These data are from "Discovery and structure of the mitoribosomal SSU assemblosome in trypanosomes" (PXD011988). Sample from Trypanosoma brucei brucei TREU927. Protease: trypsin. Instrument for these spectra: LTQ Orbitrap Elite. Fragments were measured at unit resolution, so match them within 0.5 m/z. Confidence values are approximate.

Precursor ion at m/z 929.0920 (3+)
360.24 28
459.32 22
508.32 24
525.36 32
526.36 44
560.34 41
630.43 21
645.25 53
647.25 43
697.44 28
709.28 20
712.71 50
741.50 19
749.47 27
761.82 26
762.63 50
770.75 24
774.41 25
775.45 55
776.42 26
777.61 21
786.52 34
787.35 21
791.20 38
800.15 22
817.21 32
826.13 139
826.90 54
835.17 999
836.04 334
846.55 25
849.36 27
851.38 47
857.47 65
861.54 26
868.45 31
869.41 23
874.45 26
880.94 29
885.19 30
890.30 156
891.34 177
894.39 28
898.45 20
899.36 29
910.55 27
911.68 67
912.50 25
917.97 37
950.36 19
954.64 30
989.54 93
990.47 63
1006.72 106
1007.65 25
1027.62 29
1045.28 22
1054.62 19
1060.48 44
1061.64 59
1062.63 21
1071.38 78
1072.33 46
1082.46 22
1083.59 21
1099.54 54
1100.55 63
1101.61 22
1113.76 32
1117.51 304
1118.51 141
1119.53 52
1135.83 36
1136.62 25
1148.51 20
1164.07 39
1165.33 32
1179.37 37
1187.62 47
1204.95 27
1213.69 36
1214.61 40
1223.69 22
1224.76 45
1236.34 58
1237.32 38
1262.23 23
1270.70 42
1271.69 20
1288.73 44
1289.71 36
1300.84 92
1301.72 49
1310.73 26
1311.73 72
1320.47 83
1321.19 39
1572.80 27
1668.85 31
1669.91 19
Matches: {"GKENSEESQQPPWTC[Carbamidomethyl]VAC[Carbamidomethyl]HTVNVK": 0.99}
Mass error: -1.9 ppm
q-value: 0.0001
From protein: RanBP2-type domain-containing protein (36E18.35, Q586P0)
Protein's organism: Trypanosoma brucei
Neutral mass: 2784.254 Da
Residues the ladder does not order: G1-K2, N4-E6, S8-Q9, P12-W13, V16-A17, N22-V23
Fragment ions: 835.17 [y14^2]; 1117.51 [b10]; 890.30 [y15-18^2 or y15-17^2]; 1118.51 [b10 isotope]; 826.13 [y14-18^2]; 1006.72 [y17^2]; 989.54 [b9]; 1300.84 [y22^2]; 1320.47 [b23^2]; 857.47 [y7]; 990.47 [b9 isotope]; 1236.34 [y21^2]; 1099.54 [b10-18]; 645.25 [b6]; 1187.62 [y10]; 1288.73 [y11]; 560.34 [y5]; 1214.61 [b11]; 1164.07 [b20^2]; 1213.69 [b21^2]; 1289.71 [y11 isotope]; 1668.85 [y14]; 1027.62 [y9]; 697.44 [y6]; 360.24 [y3]; 749.47 [b13^2]; 774.41 [b7]; 459.32 [y4]; 1669.91 [y14 isotope]